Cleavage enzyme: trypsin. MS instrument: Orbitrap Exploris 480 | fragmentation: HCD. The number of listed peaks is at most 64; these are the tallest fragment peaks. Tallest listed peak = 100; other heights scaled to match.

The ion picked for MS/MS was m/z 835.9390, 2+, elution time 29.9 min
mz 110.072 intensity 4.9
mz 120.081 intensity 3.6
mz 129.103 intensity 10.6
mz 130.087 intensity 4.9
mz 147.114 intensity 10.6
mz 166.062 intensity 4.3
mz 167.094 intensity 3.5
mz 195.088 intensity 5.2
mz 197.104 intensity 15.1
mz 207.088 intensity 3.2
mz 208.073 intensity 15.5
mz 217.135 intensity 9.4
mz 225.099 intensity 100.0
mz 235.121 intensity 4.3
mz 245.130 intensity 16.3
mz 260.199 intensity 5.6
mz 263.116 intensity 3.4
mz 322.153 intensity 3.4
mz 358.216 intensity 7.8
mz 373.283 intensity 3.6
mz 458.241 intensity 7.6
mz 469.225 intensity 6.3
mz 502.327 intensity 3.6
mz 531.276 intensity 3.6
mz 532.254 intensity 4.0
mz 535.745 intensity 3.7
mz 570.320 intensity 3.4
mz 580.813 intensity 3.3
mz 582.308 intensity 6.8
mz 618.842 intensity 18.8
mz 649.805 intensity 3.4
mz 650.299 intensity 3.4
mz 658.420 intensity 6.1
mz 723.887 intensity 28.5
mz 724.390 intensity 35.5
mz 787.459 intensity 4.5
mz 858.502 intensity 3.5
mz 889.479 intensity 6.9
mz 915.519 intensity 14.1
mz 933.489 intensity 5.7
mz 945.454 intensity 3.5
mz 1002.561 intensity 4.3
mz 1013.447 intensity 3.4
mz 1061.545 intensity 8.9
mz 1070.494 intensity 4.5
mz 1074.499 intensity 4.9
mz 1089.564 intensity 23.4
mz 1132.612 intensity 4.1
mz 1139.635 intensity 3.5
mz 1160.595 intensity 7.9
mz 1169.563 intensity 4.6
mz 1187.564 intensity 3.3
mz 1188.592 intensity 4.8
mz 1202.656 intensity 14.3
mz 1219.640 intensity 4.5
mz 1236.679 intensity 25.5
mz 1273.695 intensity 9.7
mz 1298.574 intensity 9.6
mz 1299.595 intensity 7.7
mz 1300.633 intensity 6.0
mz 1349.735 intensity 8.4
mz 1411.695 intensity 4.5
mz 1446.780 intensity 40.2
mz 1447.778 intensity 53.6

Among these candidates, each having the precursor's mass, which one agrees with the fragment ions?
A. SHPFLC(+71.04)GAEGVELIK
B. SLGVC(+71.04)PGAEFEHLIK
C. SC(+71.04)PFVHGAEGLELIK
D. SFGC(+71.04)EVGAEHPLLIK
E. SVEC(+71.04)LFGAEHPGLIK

Choice A, SHPFLC(+71.04)GAEGVELIK. Matching b and y ions: 23 for A, 6 for B, 8 for C, 6 for D and 6 for E.

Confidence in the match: 0.99
Labelled peaks:
ion	m/z
y1	147.114
y2	260.199
y3	373.283
y4	502.327
y6	658.420
y7	787.459
y8	858.502
y9	915.519
y10	1089.564
y11	1202.656
y12	1349.735
y13	1446.780
y13 2+	723.887
b2	225.099
b3	322.153
b4	469.225
b5	582.308
b9	1013.447
b10	1070.494
b10 2+	535.745
b11	1169.563
b12	1298.574
b12 2+	649.805
b13	1411.695
y1-H2O	129.103
y1-NH3	130.087
b2-H2O	207.088
a2	197.104
internal-PF-CO	217.135
internal-HP	235.121
internal-PF	245.130
internal-PFL	358.216
imm H	110.072
imm F	120.081
y13 2+ isotope	724.390
y13 isotope	1447.778